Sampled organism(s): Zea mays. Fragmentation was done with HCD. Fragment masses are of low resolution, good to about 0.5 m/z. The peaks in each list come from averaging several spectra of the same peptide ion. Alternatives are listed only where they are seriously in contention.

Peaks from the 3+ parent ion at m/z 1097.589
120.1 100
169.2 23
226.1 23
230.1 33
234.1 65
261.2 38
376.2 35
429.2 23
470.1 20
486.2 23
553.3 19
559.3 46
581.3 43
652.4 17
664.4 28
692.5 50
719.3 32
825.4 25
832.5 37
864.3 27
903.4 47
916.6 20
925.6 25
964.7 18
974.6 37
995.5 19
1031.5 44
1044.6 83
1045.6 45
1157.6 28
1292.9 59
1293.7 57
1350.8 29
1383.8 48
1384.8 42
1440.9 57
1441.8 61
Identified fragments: immonium F at 120.1, y2+ at 234.1, b2+ at 261.2, b3+ at 376.2, y4-NH3+ at 429.2, y5+ at 559.3, y13++ at 692.5, a9+ at 903.4, y10+ or b10+ at 1044.6, y11+ at 1157.6, y26++ at 1350.8, y13+ at 1383.8, y13+ iso1 at 1384.8, y14+ at 1440.9, y14+ iso1 at 1441.8
Best match: FIDNTDPAGIDHQ(deam)IAQLGPELATTLVIVISK (very low, 35%); alternatively FIDNTDPAGIDHQIAQ(deam)LGPELATTLVIVISK (very low, 30%); alternatively FIDN(deam)TDPAGIDHQIAQLGPELATTLVIVISK (very low, 25%)